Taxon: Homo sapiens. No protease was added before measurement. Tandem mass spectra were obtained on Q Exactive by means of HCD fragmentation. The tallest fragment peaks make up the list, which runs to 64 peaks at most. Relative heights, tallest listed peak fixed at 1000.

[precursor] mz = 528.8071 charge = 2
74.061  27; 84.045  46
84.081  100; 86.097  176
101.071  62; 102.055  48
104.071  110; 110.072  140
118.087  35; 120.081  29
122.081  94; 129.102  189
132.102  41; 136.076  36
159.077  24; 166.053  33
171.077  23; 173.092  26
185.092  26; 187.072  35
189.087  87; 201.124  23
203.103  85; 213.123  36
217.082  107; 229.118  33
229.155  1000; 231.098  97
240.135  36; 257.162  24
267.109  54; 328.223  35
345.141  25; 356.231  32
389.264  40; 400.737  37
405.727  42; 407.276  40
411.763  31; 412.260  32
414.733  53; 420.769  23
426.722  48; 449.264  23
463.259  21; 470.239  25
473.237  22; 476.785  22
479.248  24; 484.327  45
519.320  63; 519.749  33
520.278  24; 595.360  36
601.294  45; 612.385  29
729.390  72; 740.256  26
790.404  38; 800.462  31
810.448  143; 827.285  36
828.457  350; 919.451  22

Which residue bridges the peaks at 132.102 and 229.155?
For a gap of 97.053, the match is proline (P), with residue mass 97.053.

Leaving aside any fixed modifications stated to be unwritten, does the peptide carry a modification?
No, nothing to report.

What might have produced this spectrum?
SEQKQKVPL (99%)

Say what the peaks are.
mz,ion
229.155,y2
828.457,b7
86.097,Imm-L/I
810.448,b7-H2O
217.082,b2
84.081,Imm-K-NH3
189.087,a2
729.390,b6
101.071,Imm-Q
414.733,b7(2+)
102.055,Imm-E
84.045,Imm-E-H2O
601.294,b5
484.327,internal-KQKV
405.727,b7-H2O(2+)
132.102,y1
328.223,y3
412.260,y7-NH3(2+)
356.231,internal-QKV
800.462,a7
345.141,b3
257.162,internal-QK
420.769,y7(2+)
473.237,b4
463.259,b8(2+)

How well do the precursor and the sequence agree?
Calculated m/z: 528.8060; error: +2.0 ppm.

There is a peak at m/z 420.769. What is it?
The ion y7(2+) accounts for m/z 420.769: the last 7 residues (QKQKVPL), charge 2+.